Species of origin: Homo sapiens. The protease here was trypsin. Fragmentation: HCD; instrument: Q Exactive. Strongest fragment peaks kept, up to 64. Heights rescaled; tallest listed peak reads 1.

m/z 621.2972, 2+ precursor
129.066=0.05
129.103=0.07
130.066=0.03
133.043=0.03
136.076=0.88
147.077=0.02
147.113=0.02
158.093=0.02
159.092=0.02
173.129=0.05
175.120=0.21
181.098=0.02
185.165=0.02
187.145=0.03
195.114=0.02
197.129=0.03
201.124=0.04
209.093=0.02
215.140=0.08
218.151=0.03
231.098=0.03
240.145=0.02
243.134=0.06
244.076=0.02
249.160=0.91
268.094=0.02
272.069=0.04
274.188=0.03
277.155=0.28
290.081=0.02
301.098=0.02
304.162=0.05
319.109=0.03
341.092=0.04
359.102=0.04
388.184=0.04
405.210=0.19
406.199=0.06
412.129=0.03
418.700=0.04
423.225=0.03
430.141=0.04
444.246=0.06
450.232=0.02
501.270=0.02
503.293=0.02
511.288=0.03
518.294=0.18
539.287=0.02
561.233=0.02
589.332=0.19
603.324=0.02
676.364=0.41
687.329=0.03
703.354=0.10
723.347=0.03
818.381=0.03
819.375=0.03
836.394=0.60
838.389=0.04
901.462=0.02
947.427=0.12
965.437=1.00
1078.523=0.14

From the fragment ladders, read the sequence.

Charge 2+ and m/z 621.2972 put the neutral mass of the precursor at 1240.580 Da.

y series, read from the C-terminus, starting from water plus a proton (19.018):
y1 175.120: +156.102 = R
y2 304.162: +129.042 = a mass that would fit E
y3 405.210: +101.048 = T
y4 518.294: +113.084 = L/I
y5 589.332: +71.038 = A
y6 676.364: +87.032 = S
y7 836.394: +160.030 = C(+57.02)
y8 965.437: +129.043 = E
y9 1078.523: +113.086 = L/I
MH+ exceeds the last y ion by 163.06, corresponding to Y

The b ladder begins at 1.007 (a proton) and is read from the N-terminus:
b2 277.155: +276.148 = a gap, perhaps L/I + Y
b3 406.199: +129.044 = E

What the steps support is YLEC(cam)SALT<gap 129.042>R; they leave the rest open. I and L are not distinguished.

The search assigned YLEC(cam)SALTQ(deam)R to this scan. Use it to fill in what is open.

Q(deam) accounts for the 129.042 gap (calc. 129.043).
The peptide's calculated mass is 1240.576 Da.

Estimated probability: 0.99
Fragment ions: 965.437 (y8+) | 249.160 (a2+) | 136.076 (imm. Y) | 836.394 (y7+) | 676.364 (y6+) | 277.155 (b2+) | 175.120 (y1+) | 405.210 (y3+) | 589.332 (y5+) | 518.294 (y4+) | 1078.523 (y9+) | 947.427 (y8-H2O+) | 215.140 (LT internal) | 243.134 (LE internal) | 406.199 (b3+) | 304.162 (y2+) | 272.069 (EC(cam)-H2O internal) | 388.184 (b3-H2O+) | 418.700 (y7++) | 819.375 (b7-H2O+) | 187.145 (LT-CO internal) | 231.098 (TQ(deam) internal) | 319.109 (C(cam)SA internal) | 133.043 (imm. C(cam)) | 818.381 (y7-H2O+) | 197.129 (LT-H2O internal) | 290.081 (EC(cam) internal) | 158.093 (y1-NH3+) | 501.270 (y4-NH3+) | 301.098 (C(cam)SA-H2O internal)